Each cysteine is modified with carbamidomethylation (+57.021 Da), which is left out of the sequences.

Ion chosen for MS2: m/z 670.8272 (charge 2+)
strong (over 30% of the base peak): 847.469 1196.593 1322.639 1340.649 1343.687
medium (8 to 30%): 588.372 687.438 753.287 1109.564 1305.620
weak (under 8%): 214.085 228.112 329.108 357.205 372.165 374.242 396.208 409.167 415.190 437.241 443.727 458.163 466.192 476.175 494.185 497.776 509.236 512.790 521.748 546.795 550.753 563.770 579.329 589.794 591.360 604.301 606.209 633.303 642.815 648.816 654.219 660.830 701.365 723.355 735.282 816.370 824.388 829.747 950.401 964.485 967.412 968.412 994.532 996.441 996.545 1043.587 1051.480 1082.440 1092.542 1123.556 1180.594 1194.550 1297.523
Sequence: GSSDFCVK[hydroxyisobutyryl]NIK [90%]
PTMs: hydroxyisobutyrylation on K8 | Chemical formula: C57H93N15O20S | Monoisotopic mass: 1339.6442 Da | Precursor error: -3.2 ppm | Share of listed intensity explained: 69% | Backbone bonds with an ion: 8 of 10 | Source protein: Putative adenosylhomocysteinase 3 (Ahcyl2, Q68FL4) | Location: 184-194 | Observed mass: 1339.640 Da | Order not shown by the fragments: G1-S2, N9-I10
Ion assignments: b3-H2O = 214.09, b4-H2O = 329.11, y3 = 374.24, a5 = 466.19, b5-H2O = 476.18, b5 = 494.19, y7 2+ = 497.78, y4 = 588.37, y9-H2O 2+ = 589.79, y10-H2O 2+ = 633.30, b6 = 654.22, y5 = 687.44, b7-H2O = 735.28, b7 = 753.29, y6 = 847.47, b8-NH3 = 950.40, b8 = 967.41, y7 = 994.53, y8-NH3 = 1092.54, y8 = 1109.56, b10 = 1194.55, y9 = 1196.59, p = 1340.65

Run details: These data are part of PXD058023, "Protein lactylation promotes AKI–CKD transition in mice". The analysed material came from Mus musculus. Sample conditions: material: kidney. The proteins were cleaved with trypsin. Instrument: timsTOF Pro. The peak lists were processed by MaxQuant, which moves fragments of known charge to their 1+ m/z.